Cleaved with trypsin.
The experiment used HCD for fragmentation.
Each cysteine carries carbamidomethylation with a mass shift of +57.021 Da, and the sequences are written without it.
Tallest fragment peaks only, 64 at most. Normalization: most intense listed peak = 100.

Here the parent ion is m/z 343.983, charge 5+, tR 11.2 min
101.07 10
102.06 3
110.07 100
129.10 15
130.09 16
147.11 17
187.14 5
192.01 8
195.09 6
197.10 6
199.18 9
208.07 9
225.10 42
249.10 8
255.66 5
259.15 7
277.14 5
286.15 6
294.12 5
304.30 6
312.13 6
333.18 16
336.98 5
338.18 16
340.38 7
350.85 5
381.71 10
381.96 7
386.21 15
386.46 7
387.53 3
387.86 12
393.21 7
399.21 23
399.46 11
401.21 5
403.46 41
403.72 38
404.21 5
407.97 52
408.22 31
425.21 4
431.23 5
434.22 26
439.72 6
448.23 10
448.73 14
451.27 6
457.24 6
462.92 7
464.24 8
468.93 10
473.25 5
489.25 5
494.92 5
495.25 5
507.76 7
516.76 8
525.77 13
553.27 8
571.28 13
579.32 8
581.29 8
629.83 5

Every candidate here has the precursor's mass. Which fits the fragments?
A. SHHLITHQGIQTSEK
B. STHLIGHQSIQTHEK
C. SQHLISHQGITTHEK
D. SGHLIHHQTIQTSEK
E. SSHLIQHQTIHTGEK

Which one? E, SSHLIQHQTIHTGEK.

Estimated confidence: very high, 98%
Labelled peaks: 101.07 immonium Q; 102.06 immonium E; 110.07 immonium H; 129.10 y1-H2O; 130.09 y1-NH3; 147.11 y1; 197.10 int(SH-CO); 225.10 int(SH); 277.14 y5-H2O^2; 286.15 y5^2; 294.12 b3-H2O; 312.13 b3; 333.18 y3; 338.18 int(SHL); 340.38 parent-H2O^5; 350.85 y9^3; 393.21 y7^2; 425.21 b4; 431.23 y11^3; 434.22 y4; 448.23 y8-H2O^2; 448.73 y8-NH3^2; 451.27 int(SHLI); 457.24 y8^2; 468.93 y12^3; 507.76 b9-H2O^2; 516.76 b9^2; 525.77 y9^2; 553.27 y5-H2O; 571.28 y5; 581.29 y10-NH3^2